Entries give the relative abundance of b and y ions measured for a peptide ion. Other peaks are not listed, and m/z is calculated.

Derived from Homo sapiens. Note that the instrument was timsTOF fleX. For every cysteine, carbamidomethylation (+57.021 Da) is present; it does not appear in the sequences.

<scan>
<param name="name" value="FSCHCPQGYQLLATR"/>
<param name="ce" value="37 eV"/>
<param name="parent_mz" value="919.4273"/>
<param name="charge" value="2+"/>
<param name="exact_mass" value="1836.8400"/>
<masses>532.197 692.228 917.339 921.515 974.361 1146.627 1378.567</masses>
<heights>999 410 589 464 535 178 375</heights>
<ann>"b(4)+" "b(5)+" "b(7)+" "y(8)+" "b(8)+" "y(10)+" "b(11)+"</ann>
</scan>

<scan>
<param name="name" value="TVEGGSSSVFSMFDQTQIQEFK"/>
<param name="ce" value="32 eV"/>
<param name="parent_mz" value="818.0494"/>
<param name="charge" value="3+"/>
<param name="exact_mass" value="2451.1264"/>
<masses>201.123 294.181 330.166 387.187 423.224 444.209 551.282 568.783 618.273 642.317 664.366 705.305 707.837 751.353 792.425 804.373 824.887 874.422 893.473 951.442 1004.970 1021.531 1038.474 1061.991 1126.512 1136.558 1169.514 1283.627 1316.583</masses>
<heights>618 566 216 113 577 330 669 679 103 546 700 700 824 628 556 711 669 598 803 494 546 340 433 566 463 999 144 463 216</heights>
<ann>"b(2)+" "y(2)+" "b(3)+" "b(4)+" "y(3)+" "b(5)+" "y(4)+" "y(9)++" "b(7)+" "y(10)++" "y(5)+" "b(8)+" "y(11)++" "y(12)++" "y(6)+" "b(9)+" "y(13)++" "y(14)++" "y(7)+" "b(10)+" "y(17)++" "y(8)+" "b(11)+" "y(19)++" "y(20)++" "y(9)+" "b(12)+" "y(10)+" "b(13)+"</ann>
</scan>

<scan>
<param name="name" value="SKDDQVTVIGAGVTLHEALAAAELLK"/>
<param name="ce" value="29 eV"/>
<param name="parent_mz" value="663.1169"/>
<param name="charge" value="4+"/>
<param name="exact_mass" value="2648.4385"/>
<masses>260.197 358.221 387.685 437.219 502.324 522.272 557.791 574.247 583.332 639.874 644.398 673.315 690.398 715.435 739.932 768.443 774.363 803.962 832.473 873.431 889.015 899.556 911.471 938.549 968.013 986.515 989.073 1028.599 1043.537 1114.574 1165.658</masses>
<heights>516 698 491 516 547 325 721 325 507 452 333 166 500 428 769 468 833 380 999 619 507 285 190 357 468 174 523 230 79 222 111</heights>
<ann>"y(2)+" "y(7)++" "b(7)++" "b(8)++" "y(4)+" "b(10)++" "b(11)++" "b(5)+" "y(11)++" "y(12)++" "y(6)+" "b(6)+" "y(13)++" "y(7)+" "y(14)++" "y(15)++" "b(7)+" "y(16)++" "y(17)++" "b(8)+" "y(18)++" "y(9)+" "b(18)++" "y(19)++" "b(19)++" "b(9)+" "y(20)++" "y(10)+" "b(10)+" "b(11)+" "y(11)+"</ann>
</scan>

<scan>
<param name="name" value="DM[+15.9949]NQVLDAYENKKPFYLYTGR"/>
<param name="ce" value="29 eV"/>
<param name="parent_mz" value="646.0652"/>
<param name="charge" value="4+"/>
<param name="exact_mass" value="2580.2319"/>
<masses>496.251 758.401 772.399 832.351 932.965 989.507 1016.520 1039.041 1144.615</masses>
<heights>481 500 264 519 999 679 829 744 547</heights>
<ann>"y(4)+" "y(12)++" "y(6)+" "b(7)+" "y(15)++" "y(16)++" "y(8)+" "y(17)++" "y(9)+"</ann>
</scan>

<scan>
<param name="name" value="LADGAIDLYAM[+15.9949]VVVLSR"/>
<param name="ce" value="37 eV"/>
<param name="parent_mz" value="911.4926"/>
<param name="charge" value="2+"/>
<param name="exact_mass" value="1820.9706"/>
<masses>428.214 474.303 541.298 573.372 672.440 769.409 819.476 890.513 932.472 1053.576 1166.660 1281.687 1348.682 1394.771</masses>
<heights>689 999 563 169 492 774 619 760 816 985 394 633 352 127</heights>
<ann>"b(5)+" "y(4)+" "b(6)+" "y(5)+" "y(6)+" "b(8)+" "y(7)+" "y(8)+" "b(9)+" "y(9)+" "y(10)+" "y(11)+" "b(13)+" "y(12)+"</ann>
</scan>

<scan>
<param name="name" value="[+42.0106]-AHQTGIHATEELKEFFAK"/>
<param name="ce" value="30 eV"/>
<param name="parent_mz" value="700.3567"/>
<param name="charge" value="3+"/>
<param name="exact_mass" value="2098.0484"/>
<masses>379.172 480.220 512.287 537.242 544.760 609.281 621.324 641.329 650.326 656.843 725.372 769.424 794.392 810.425 860.949 882.508 924.978 976.979 1011.551 1140.594 1241.641</masses>
<heights>367 515 328 523 718 476 523 297 273 835 999 304 546 343 304 281 172 515 406 429 265</heights>
<ann>"b(3)+" "b(4)+" "y(4)+" "b(5)+" "b(10)++" "b(11)++" "y(10)++" "y(5)+" "b(6)+" "y(11)++" "y(12)++" "y(6)+" "b(14)++" "y(14)++" "y(15)++" "y(7)+" "y(16)++" "b(17)++" "y(8)+" "y(9)+" "y(10)+"</ann>
</scan>

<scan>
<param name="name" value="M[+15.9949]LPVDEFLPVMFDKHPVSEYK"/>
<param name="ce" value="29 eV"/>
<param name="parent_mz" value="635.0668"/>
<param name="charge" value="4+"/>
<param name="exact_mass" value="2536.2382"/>
<masses>313.163 439.219 526.251 572.275 625.314 625.319 690.834 701.317 722.372 740.369 788.895 839.915 848.386 859.431 961.470 983.493 987.526 1041.006 1090.540 1102.553 1249.621</masses>
<heights>443 76 120 430 367 658 670 196 360 120 999 57 651 436 354 379 240 455 291 278 139</heights>
<ann>"y(5)++" "y(3)+" "y(4)+" "b(5)+" "y(10)++" "y(5)+" "y(11)++" "b(6)+" "y(6)+" "y(12)++" "y(13)++" "b(14)++" "b(7)+" "y(7)+" "b(8)+" "y(16)++" "y(8)+" "y(17)++" "y(18)++" "y(9)+" "y(10)+"</ann>
</scan>

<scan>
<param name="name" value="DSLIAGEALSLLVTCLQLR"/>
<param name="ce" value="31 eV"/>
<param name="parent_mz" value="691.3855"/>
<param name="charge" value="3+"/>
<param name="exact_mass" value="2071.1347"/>
<masses>416.262 429.234 500.271 686.336 689.376 786.943 790.424 870.457 879.003 889.492 1002.576 1115.661 1202.693</masses>
<heights>588 500 779 353 661 823 661 705 735 676 999 617 367</heights>
<ann>"y(3)+" "b(4)+" "b(5)+" "b(7)+" "y(5)+" "y(14)++" "y(6)+" "b(9)+" "y(16)++" "y(7)+" "y(8)+" "y(9)+" "y(10)+"</ann>
</scan>

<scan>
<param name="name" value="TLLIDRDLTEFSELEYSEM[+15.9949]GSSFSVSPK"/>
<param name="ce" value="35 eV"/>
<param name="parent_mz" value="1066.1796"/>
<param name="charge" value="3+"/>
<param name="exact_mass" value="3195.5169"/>
<masses>331.198 517.298 586.269 664.366 711.316 751.398 823.935 832.380 838.430 888.457 895.452 940.417 969.988 1013.504 1041.594 1042.487 1170.636 1171.530 1180.054 1243.052 1317.705 1435.158 1477.187</masses>
<heights>662 630 195 109 597 98 999 782 445 630 119 500 901 554 358 228 228 348 619 98 369 717 500</heights>
<ann>"y(3)+" "y(5)+" "y(11)++" "y(6)+" "y(13)++" "y(7)+" "b(14)++" "y(15)++" "y(8)+" "b(15)++" "y(9)+" "y(17)++" "b(16)++" "b(17)++" "b(9)+" "y(10)+" "b(10)+" "y(11)+" "b(20)++" "y(22)++" "b(11)+" "y(25)++" "b(26)++"</ann>
</scan>

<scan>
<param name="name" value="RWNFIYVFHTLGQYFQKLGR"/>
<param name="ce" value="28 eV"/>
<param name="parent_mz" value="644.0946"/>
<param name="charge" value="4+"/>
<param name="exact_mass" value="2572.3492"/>
<masses>473.319 601.378 604.299 682.849 717.383 724.394 911.510 913.462 979.515 986.996</masses>
<heights>907 285 449 520 459 999 398 632 204 856</heights>
<ann>"y(4)+" "y(5)+" "b(4)+" "b(10)++" "b(5)+" "y(12)++" "y(7)+" "b(14)++" "b(7)+" "b(15)++"</ann>
</scan>

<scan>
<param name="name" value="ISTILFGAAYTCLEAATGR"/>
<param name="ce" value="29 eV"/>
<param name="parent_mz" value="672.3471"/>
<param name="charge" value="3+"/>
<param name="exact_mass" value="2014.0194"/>
<masses>415.255 475.262 528.339 604.305 642.306 675.408 717.389 744.351 803.466 877.420 978.467 1212.568</masses>
<heights>357 500 157 285 970 842 999 742 999 699 657 371</heights>
<ann>"b(4)+" "y(5)+" "b(5)+" "y(6)+" "y(12)++" "b(6)+" "y(7)+" "y(14)++" "b(8)+" "y(8)+" "y(9)+" "y(11)+"</ann>
</scan>